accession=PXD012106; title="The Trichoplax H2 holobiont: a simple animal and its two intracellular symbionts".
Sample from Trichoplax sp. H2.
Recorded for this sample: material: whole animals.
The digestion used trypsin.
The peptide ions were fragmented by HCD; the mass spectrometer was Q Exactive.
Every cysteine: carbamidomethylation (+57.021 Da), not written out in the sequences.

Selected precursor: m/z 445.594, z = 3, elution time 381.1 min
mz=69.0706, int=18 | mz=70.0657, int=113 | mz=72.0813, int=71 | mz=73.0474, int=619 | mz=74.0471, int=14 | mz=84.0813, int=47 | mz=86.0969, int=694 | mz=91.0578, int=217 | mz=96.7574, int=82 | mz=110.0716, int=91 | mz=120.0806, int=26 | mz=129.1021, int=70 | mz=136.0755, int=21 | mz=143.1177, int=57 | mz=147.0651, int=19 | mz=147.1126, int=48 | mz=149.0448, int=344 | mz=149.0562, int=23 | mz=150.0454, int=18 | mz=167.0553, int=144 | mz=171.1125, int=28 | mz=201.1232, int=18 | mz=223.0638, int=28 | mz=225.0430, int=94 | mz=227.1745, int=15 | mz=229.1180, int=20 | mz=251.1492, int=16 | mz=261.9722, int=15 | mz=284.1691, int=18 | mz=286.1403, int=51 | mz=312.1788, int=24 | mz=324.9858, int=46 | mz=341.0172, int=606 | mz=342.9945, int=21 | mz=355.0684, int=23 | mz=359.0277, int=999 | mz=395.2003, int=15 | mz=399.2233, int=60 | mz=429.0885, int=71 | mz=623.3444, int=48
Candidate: IGLDLLSPIEHK
Confidence: 90%
Chemical formula: C61H103N15O18; Calculated mass: 1333.7606 Da; Bonds covered: 5 of 11; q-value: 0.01
Fragment assignments: imm P at 70.07 | imm K-NH3 at 84.08 | imm L/I at 86.10 | imm H at 110.07 | y_1-H2O at 129.10 | a_2 at 143.12 | y_1 at 147.11 | b_2 at 171.11 | y_2 at 284.17 | int. GLD at 286.14 | y_5++ at 312.18 | y_3-H2O at 395.20 | b_4 at 399.22 | y_5 at 623.34